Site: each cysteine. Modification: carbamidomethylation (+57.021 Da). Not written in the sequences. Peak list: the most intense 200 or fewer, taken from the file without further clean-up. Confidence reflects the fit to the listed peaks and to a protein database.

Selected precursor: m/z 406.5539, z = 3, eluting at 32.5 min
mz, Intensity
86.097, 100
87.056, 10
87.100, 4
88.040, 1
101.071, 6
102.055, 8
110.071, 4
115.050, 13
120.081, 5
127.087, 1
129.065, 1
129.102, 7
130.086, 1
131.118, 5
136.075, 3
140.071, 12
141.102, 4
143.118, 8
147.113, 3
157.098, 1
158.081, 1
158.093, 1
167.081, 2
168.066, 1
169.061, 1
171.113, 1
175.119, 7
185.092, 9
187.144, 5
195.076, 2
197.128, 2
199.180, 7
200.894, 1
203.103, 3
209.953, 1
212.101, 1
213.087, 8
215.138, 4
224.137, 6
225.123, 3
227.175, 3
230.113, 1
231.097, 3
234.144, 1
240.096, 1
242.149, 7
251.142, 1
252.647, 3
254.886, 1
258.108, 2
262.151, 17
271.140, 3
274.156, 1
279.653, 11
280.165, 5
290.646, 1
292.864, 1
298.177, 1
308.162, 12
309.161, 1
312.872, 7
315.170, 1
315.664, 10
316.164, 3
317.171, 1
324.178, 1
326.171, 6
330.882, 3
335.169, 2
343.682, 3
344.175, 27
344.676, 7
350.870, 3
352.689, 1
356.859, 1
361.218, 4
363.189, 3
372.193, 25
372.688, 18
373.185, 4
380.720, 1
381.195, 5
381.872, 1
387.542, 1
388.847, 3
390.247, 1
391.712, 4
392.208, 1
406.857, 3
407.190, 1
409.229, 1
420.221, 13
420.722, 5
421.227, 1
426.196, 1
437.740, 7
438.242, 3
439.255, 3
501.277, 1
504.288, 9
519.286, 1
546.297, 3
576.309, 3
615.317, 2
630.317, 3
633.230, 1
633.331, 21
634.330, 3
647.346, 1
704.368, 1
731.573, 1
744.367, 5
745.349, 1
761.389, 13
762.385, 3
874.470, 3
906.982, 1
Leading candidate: ETLLQEK[GG]SR (prob. 99%)
PTMs: a diglycine remnant of ubiquitin on K7
Molecular formula: C50H88N16O19
Monoisotopic mass: 1216.6412 Da
Error: -1.1 ppm
Precursor neutral mass: 1216.640 Da
Stretches of unproven order: E1-T2
Peak identities:
ion	m/z
y1	175.119
y2	262.151
y3	504.288
y3^2	252.647
y4	633.331
y5	761.389
y5^2	381.195
y6	874.470
y6^2	437.740
b2	231.097
y1-17	158.093
y4-18	615.317
y4-18^2	308.162
y5-17	744.367
y5-18^2	372.193
y5-17^2	372.688
b2-18	213.087
b3-18	326.171
b4-18	439.255
a1	102.055
a2	203.103
internal TL-28	187.144
internal TL-18	197.128
internal LL-28	199.180
internal TL	215.138
internal LL	227.175
internal QE-28	230.113
internal QE-18	240.096
internal LQ	242.149
internal QE	258.108
imm. L/I	86.097
imm. Q	101.071
imm. L/I isotope	87.100
y6^2 isotope	438.242
y4 isotope	634.330
y5 isotope	762.385

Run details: Material from Mus musculus was analysed. Conditions of this sample: material: macrophages; treatment: lipopolysaccharide; extract: K-ε-GG ubiquitin remnant peptide enrichment. Protease used: trypsin. Mass spectrometer: Q Exactive. Fragmentation method: HCD.